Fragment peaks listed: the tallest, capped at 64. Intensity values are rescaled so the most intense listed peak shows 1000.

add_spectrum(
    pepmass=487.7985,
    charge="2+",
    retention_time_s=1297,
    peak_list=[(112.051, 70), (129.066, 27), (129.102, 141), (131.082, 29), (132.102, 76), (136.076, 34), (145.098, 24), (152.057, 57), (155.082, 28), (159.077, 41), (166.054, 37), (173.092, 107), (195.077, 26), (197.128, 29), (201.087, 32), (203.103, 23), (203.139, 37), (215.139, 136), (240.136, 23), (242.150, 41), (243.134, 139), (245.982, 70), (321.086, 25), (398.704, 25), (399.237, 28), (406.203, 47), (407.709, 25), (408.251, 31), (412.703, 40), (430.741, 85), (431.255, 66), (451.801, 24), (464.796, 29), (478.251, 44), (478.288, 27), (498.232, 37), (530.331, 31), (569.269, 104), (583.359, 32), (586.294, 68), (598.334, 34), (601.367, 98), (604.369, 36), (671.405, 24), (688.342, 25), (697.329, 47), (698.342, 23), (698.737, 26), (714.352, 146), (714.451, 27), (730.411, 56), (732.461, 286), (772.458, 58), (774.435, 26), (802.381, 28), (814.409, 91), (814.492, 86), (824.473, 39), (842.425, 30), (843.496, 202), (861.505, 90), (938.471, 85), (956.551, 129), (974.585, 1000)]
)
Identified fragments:
* 974.585 = p
* 732.461 = y7
* 843.496 = b8
* 243.134 = b2
* 215.139 = a2
* 861.505 = y8
* 132.102 = y1
* 431.255 = y8++
* 772.458 = b7
* 203.139 = y2
* 604.369 = y6
* 714.451 = y7-H2O
* 671.405 = b6
Best match: LEKKTATAL, probability 98%
Molecular formula: C43H79N11O14 | Calculated mass: 973.5808 Da | Explained intensity: 46% | Backbone bonds with an ion: 6 of 8 | Neutral mass: 973.582 Da | Order not fixed by the main ion series: K4-A6

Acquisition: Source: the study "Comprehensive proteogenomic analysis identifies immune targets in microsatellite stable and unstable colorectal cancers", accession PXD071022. This sample is of Homo sapiens origin. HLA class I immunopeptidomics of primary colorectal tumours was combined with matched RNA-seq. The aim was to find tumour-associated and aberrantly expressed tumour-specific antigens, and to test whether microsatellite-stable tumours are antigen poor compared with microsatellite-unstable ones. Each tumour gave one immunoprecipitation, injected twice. Recorded for this sample: material: primary tumor tissue (large intestine); clinical group: colorectal adenocarcinoma; extract: HLA class I peptides (W6/32 immunoprecipitation). The peptides under study were measured in the absence of a protease digestion step. Data acquired on Orbitrap Ascend.